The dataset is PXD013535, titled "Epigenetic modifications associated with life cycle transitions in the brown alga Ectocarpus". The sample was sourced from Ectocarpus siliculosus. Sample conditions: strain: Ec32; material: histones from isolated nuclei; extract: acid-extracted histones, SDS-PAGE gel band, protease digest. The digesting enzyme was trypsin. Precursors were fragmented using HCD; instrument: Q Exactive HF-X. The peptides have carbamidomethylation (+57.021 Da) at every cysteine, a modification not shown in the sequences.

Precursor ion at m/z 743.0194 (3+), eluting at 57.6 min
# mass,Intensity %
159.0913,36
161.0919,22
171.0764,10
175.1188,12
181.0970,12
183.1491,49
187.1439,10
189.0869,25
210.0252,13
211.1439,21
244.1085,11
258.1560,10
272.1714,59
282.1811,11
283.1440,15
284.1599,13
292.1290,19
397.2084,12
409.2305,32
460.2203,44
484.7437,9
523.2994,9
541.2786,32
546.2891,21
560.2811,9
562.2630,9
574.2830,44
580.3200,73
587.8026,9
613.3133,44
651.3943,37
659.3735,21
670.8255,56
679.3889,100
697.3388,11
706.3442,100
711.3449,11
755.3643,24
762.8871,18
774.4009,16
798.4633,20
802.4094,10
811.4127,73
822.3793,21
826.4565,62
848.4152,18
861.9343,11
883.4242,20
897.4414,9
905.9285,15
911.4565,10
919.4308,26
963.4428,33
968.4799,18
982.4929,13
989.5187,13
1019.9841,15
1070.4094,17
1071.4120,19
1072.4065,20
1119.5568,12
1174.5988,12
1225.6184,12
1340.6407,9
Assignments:
y5	574.2830
y6	711.3449
y8	883.4242
y9	982.4929
y10	1119.5568
y10++	560.2811
y13++	755.3643
y15++	848.4152
y16++	905.9285
y17++	963.4428
y18++	1019.9841
b2	189.0869
b17++	919.4308
b2-H2O	171.0764
b3-H2O	284.1599
a2	161.0919
Imm-W	159.0913
First choice: STLDDSVGFWHVATHPSQDK [0.99]
PTMs: none | Molecular formula: C98H143N27O33 | Error: +1.0 ppm | Cleavages seen: 11 of 19 | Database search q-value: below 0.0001 | Organism: Ectocarpus siliculosus | Measured neutral mass: 2226.036 Da | Stretches of unproven order: S1-T2, S6-V7, G8-W10, A13-T14, P16-S17, Q18-K20